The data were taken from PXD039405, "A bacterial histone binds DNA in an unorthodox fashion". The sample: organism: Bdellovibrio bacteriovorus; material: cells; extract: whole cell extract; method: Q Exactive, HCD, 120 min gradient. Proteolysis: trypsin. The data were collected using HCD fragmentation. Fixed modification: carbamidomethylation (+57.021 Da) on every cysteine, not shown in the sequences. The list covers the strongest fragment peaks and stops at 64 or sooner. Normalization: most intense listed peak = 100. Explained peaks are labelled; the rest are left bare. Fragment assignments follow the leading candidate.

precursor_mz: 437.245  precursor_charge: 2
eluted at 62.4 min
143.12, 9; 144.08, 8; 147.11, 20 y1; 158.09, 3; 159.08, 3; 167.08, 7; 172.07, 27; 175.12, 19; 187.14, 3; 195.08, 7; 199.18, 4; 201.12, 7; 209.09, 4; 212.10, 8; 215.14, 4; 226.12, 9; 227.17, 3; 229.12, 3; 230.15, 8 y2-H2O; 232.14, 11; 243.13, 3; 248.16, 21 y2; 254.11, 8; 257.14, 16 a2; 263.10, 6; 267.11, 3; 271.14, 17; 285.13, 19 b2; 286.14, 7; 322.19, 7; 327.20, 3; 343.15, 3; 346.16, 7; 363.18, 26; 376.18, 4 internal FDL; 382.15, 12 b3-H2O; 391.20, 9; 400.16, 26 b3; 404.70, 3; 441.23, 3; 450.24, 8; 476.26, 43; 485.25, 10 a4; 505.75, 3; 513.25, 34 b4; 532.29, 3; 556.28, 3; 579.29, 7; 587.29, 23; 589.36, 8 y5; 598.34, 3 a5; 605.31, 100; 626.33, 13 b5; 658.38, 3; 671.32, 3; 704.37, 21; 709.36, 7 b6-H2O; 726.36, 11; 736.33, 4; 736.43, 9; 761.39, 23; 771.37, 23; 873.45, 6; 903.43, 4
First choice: HFDLLTK
Estimated probability: 0.50
Competing matches: HFDILTK 0.50
Measured neutral mass: 872.475 Da